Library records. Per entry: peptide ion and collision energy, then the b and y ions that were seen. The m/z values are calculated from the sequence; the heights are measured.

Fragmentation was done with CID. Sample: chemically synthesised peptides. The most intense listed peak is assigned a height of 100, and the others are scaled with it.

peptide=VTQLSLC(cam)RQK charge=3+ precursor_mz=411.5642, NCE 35
138.089 / 2 (y2 2+)
147.113 / 1 (y1)
201.123 / 18 (b2)
216.140 / 1 (y3 2+)
275.171 / 1 (y2)
296.155 / 1 (y4 2+)
329.182 / 1 (b3)
352.697 / 1 (y5 2+)
396.213 / 9 (y6 2+)
431.272 / 1 (y3)
442.266 / 1 (b4)
452.755 / 15 (y7 2+)
516.785 / 100 (y8 2+)
529.298 / 1 (b5)
543.790 / 1 (b9 2+)
567.308 / 90 (y9 2+)
591.303 / 1 (y4)
642.382 / 1 (b6)
704.387 / 1 (y5)
791.419 / 1 (y6)
802.413 / 1 (b7)
904.503 / 1 (y7)
958.514 / 1 (b8)

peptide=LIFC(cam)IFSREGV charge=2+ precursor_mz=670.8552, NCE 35
227.175 / 8 (b2)
274.145 / 1 (y5 2+)
304.150 / 2 (y3)
347.680 / 1 (y6 2+)
374.244 / 8 (b3)
404.222 / 1 (y7 2+)
460.251 / 14 (y4)
484.237 / 3 (y8 2+)
519.284 / 6 (b8 2+)
534.274 / 17 (b4)
547.283 / 35 (y5)
557.771 / 72 (y9 2+)
583.805 / 18 (b9 2+)
612.316 / 35 (b10 2+)
614.313 / 19 (y10 2+)
647.359 / 44 (b5)
694.352 / 100 (y6)
794.427 / 16 (b6)
807.436 / 30 (y7)
881.459 / 5 (b7)
967.467 / 30 (y8)
1037.560 / 11 (b8)
1114.535 / 28 (y9)
1166.603 / 6 (b9)
1223.624 / 1 (b10)
1227.619 / 1 (y10)

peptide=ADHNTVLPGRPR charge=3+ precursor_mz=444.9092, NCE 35
175.119 / 2 (y1)
187.071 / 4 (b2)
214.640 / 1 (y3 2+)
243.151 / 1 (y4 2+)
270.114 / 2 (b5 2+)
272.172 / 7 (y2)
291.677 / 100 (y5 2+)
319.648 / 2 (b6 2+)
324.130 / 33 (b3)
348.219 / 38 (y6 2+)
376.190 / 2 (b7 2+)
397.753 / 36 (y7 2+)
424.717 / 20 (b8 2+)
448.277 / 29 (y8 2+)
453.227 / 2 (b9 2+)
485.294 / 7 (y4)
531.278 / 3 (b10 2+)
539.221 / 10 (b5)
573.828 / 92 (y10 2+)
579.804 / 2 (b11 2+)
582.347 / 80 (y5)
631.342 / 11 (y11 2+)
638.289 / 21 (b6)
695.431 / 8 (y6)
751.373 / 12 (b7)
794.500 / 1 (y7)
895.547 / 1 (y8)
905.448 / 1 (b9)
1009.590 / 1 (y9)

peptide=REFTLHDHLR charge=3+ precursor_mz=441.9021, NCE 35
143.579 / 1 (b2 2+)
175.119 / 12 (y1)
213.135 / 8 (y3 2+)
217.113 / 2 (b3 2+)
270.648 / 4 (y4 2+)
286.151 / 5 (b2)
288.203 / 9 (y2)
324.179 / 2 (b5 2+)
339.178 / 60 (y5 2+)
392.709 / 23 (b6 2+)
395.720 / 8 (y6 2+)
425.262 / 100 (y3)
433.219 / 74 (b3)
446.243 / 1 (y7 2+)
450.222 / 20 (b7 2+)
518.752 / 24 (b8 2+)
519.778 / 9 (y8 2+)
534.267 / 21 (b4)
540.289 / 66 (y4)
575.294 / 17 (b9 2+)
584.299 / 9 (y9 2+)
647.351 / 74 (b5)
677.348 / 18 (y5)
784.410 / 4 (b6)
790.432 / 1 (y6)
891.480 / 1 (y7)
899.437 / 3 (b7)
1038.548 / 1 (y8)

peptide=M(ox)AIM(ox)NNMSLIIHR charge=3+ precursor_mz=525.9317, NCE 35
175.119 / 1 (y1)
213.135 / 4 (y3 2+)
219.080 / 1 (b2)
312.178 / 1 (y2)
326.219 / 1 (y5 2+)
332.164 / 1 (b3)
369.735 / 1 (y6 2+)
425.262 / 1 (y3)
435.255 / 16 (y7 2+)
479.199 / 27 (b4)
492.276 / 46 (y8 2+)
549.298 / 100 (y9 2+)
593.242 / 10 (b5)
622.816 / 1 (y10 2+)
651.430 / 1 (y5)
701.338 / 6 (b12 2+)
707.285 / 11 (b6)
714.876 / 16 (y12 2+)
838.326 / 1 (b7)
869.503 / 5 (y7)
983.545 / 16 (y8)
1097.588 / 1 (y9)

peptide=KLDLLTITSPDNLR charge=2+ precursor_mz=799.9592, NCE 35
242.186 / 2 (b2)
288.203 / 1 (y2)
357.213 / 9 (b3)
399.260 / 1 (b7 2+)
402.246 / 28 (y3)
458.248 / 1 (y8 2+)
470.297 / 9 (b4)
493.300 / 1 (b9 2+)
508.772 / 1 (y9 2+)
517.273 / 2 (y4)
541.826 / 1 (b10 2+)
565.314 / 4 (y10 2+)
583.381 / 26 (b5)
599.340 / 1 (b11 2+)
614.326 / 37 (y5)
656.361 / 3 (b12 2+)
679.370 / 1 (y12 2+)
684.429 / 17 (b6)
701.358 / 51 (y6)
712.903 / 1 (b13 2+)
735.912 / 2 (y13 2+)
797.513 / 1 (b7)
802.405 / 2 (y7)
898.561 / 20 (b8)
915.489 / 46 (y8)
985.593 / 14 (b9)
1016.537 / 100 (y9)
1082.646 / 1 (b10)
1129.621 / 32 (y10)
1197.672 / 11 (b11)
1242.705 / 16 (y11)
1311.715 / 1 (b12)
1357.732 / 15 (y12)
1424.800 / 2 (b13)
1470.816 / 6 (y13)

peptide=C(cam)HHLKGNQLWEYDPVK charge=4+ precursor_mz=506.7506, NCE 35
147.113 / 1 (y1)
172.121 / 1 (y3 2+)
183.418 / 1 (b4 3+)
218.082 / 1 (b3 2+)
226.116 / 1 (b5 3+)
245.124 / 1 (b6 3+)
246.181 / 1 (y2)
283.138 / 1 (b7 3+)
298.097 / 1 (b2)
311.166 / 4 (y5 2+)
325.824 / 6 (b8 3+)
343.234 / 11 (y3)
363.519 / 89 (b9 3+)
367.182 / 6 (b6 2+)
375.687 / 6 (y6 2+)
424.203 / 2 (b7 2+)
458.261 / 7 (y4)
468.559 / 84 (b11 3+)
468.727 / 84 (y7 2+)
488.233 / 83 (b8 2+)
492.921 / 19 (y12 3+)
525.269 / 3 (y8 2+)
530.616 / 2 (y13 3+)
544.775 / 100 (b9 2+)
548.240 / 1 (b4)
561.256 / 8 (b13 3+)
576.302 / 1 (y14 3+)
589.298 / 1 (y9 2+)
593.607 / 3 (b14 3+)
621.324 / 34 (y5)
621.988 / 15 (y15 3+)
626.630 / 5 (b15 3+)
637.814 / 26 (b10 2+)
646.320 / 4 (y10 2+)
674.830 / 1 (y11 2+)
676.335 / 2 (b5)
702.336 / 10 (b11 2+)
733.356 / 1 (b6)
750.367 / 56 (y6)
795.420 / 1 (y13 2+)
841.381 / 1 (b13 2+)
847.399 / 1 (b7)
889.907 / 1 (b14 2+)
932.479 / 1 (y15 2+)
936.446 / 48 (y7)
939.441 / 2 (b15 2+)
1274.621 / 1 (b10)

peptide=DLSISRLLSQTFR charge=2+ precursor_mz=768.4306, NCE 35
229.118 / 1 (b2)
316.150 / 1 (b3)
322.187 / 2 (y2)
376.208 / 1 (y6 2+)
393.229 / 1 (b7 2+)
423.235 / 3 (y3)
429.234 / 1 (b4)
493.287 / 1 (b9 2+)
510.801 / 1 (y8 2+)
516.266 / 1 (b5)
551.294 / 3 (y4)
554.317 / 1 (y9 2+)
557.317 / 3 (b10 2+)
607.841 / 1 (b11 2+)
610.859 / 2 (y10 2+)
638.326 / 8 (y5)
654.375 / 6 (y11 2+)
672.367 / 7 (b6)
681.375 / 2 (b12 2+)
710.917 / 100 (y12 2+)
751.410 / 12 (y6)
785.452 / 2 (b7)
864.494 / 8 (y7)
898.536 / 4 (b8)
985.568 / 2 (b9)
1020.595 / 1 (y8)
1107.627 / 1 (y9)
1113.626 / 3 (b10)
1214.674 / 2 (b11)
1220.711 / 1 (y10)
1307.743 / 1 (y11)
1361.742 / 3 (b12)
1420.827 / 1 (y12)

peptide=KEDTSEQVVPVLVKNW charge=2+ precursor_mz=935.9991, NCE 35
319.140 / 5 (y2)
373.172 / 3 (b3)
447.235 / 17 (y3)
459.214 / 1 (b8 2+)
474.219 / 1 (b4)
508.748 / 3 (b9 2+)
527.326 / 1 (y9 2+)
546.303 / 8 (y4)
557.275 / 2 (b10 2+)
561.251 / 2 (b5)
591.356 / 1 (y10 2+)
606.809 / 2 (b11 2+)
655.877 / 1 (y11 2+)
659.388 / 10 (y5)
663.351 / 4 (b12 2+)
690.294 / 7 (b6)
699.393 / 1 (y12 2+)
712.885 / 2 (b13 2+)
758.456 / 2 (y6)
776.933 / 4 (b14 2+)
807.430 / 2 (y14 2+)
818.353 / 5 (b7)
833.954 / 49 (b15 2+)
855.509 / 83 (y7)
917.421 / 21 (b8)
954.577 / 12 (y8)
1016.490 / 100 (b9)
1053.646 / 4 (y9)
1113.542 / 2 (b10)
1181.704 / 4 (y10)
1212.611 / 18 (b11)
1310.747 / 2 (y11)
1325.695 / 17 (b12)
1397.779 / 2 (y12)
1424.763 / 32 (b13)
1498.826 / 5 (y13)
1552.858 / 7 (b14)
1613.853 / 2 (y14)
1666.901 / 1 (b15)
1742.896 / 1 (y15)

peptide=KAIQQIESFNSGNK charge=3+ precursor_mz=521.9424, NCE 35
147.113 / 1 (y1)
157.115 / 1 (b3 2+)
200.139 / 1 (b2)
203.108 / 1 (y4 2+)
221.145 / 1 (b4 2+)
260.130 / 3 (y5 2+)
261.156 / 8 (y2)
285.174 / 11 (b5 2+)
313.223 / 12 (b3)
318.177 / 10 (y3)
333.664 / 8 (y6 2+)
341.716 / 32 (b6 2+)
377.180 / 15 (y7 2+)
405.209 / 30 (y4)
406.237 / 100 (b7 2+)
441.282 / 26 (b4)
441.701 / 26 (y8 2+)
449.753 / 33 (b8 2+)
498.243 / 12 (y9 2+)
519.252 / 2 (y5)
562.273 / 4 (y10 2+)
569.341 / 40 (b5)
580.309 / 36 (b10 2+)
623.825 / 16 (b11 2+)
626.302 / 8 (y11 2+)
652.336 / 8 (b12 2+)
666.321 / 18 (y6)
682.425 / 31 (b6)
718.362 / 9 (y13 2+)
753.353 / 71 (y7)
811.467 / 16 (b7)
882.395 / 33 (y8)
898.499 / 7 (b8)
1045.568 / 2 (b9)
1123.538 / 1 (y10)
1246.643 / 1 (b11)

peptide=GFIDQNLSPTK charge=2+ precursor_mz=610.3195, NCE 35
205.097 / 6 (b2)
248.160 / 4 (y2)
273.168 / 4 (y5 2+)
318.181 / 9 (b3)
330.190 / 1 (y6 2+)
345.213 / 58 (y3)
394.219 / 1 (y7 2+)
432.245 / 100 (y4)
433.208 / 24 (b4)
451.733 / 1 (y8 2+)
508.275 / 43 (y9 2+)
545.329 / 11 (y5)
561.267 / 6 (b5)
581.809 / 1 (y10 2+)
659.372 / 16 (y6)
675.310 / 5 (b6)
787.431 / 16 (y7)
788.394 / 47 (b7)
875.426 / 32 (b8)
902.458 / 54 (y8)
972.479 / 5 (b9)
1015.542 / 16 (y9)
1073.526 / 5 (b10)